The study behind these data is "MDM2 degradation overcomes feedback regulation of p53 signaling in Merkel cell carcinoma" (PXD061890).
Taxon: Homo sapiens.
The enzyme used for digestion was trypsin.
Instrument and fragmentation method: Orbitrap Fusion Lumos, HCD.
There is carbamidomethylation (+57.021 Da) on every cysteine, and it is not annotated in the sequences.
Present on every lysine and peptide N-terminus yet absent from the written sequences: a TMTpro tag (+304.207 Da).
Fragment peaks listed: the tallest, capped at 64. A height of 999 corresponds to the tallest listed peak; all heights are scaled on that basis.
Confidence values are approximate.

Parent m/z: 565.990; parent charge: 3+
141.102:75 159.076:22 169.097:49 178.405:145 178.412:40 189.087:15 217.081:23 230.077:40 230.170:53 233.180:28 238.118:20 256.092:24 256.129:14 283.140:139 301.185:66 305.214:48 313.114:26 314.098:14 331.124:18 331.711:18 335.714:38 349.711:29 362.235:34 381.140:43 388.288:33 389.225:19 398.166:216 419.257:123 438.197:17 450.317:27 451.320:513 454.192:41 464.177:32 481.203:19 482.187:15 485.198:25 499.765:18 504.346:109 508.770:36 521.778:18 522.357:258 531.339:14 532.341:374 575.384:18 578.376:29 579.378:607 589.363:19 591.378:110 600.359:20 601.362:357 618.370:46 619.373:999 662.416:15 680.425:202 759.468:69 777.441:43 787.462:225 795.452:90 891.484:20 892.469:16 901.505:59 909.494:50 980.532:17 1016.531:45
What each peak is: 451.320 [y1] | 522.357 [y2] | 579.378 [y3] | 680.425 [y4] | 795.452 [y5] | 909.494 [y6] | 980.532 [y7] | 362.235 [b1] | 419.257 [b2] | 532.341 [b3] | 619.373 [b4] | 787.462 [b6] | 901.505 [b7] | 1016.531 [b8] | 662.416 [y4-H2O] | 331.711 [y4-H2O 2+] | 777.441 [y5-H2O] | 389.225 [y5-H2O 2+] | 891.484 [y6-H2O] | 892.469 [y6-NH3] | 601.362 [b4-H2O] | 504.346 [a3] | 591.378 [a4] | 759.468 [a6] | 141.102 [internal PA-CO] | 159.076 [internal TG] | 169.097 [internal PA] | 189.087 [internal DT-CO] | 217.081 [internal DT] | 230.077 [internal ND] | 238.118 [internal SPA-H2O] | 256.129 [internal SPA] | 283.140 [internal PAN] | 313.114 [internal NDT-H2O] | 331.124 [internal NDT] | 398.166 [internal PAND] | 305.214 [tag ion]
Candidate: GGLSPANDTGAK - high
Molecular formula: C60[13C]14H124N16[15N]4O24 | Calculated mass: 1694.9448 Da | Explained intensity: 85% | Protein match: Glycylpeptide N-tetradecanoyltransferase 1 (NMT1, P30419) | Location: 44-55 | Species: Homo sapiens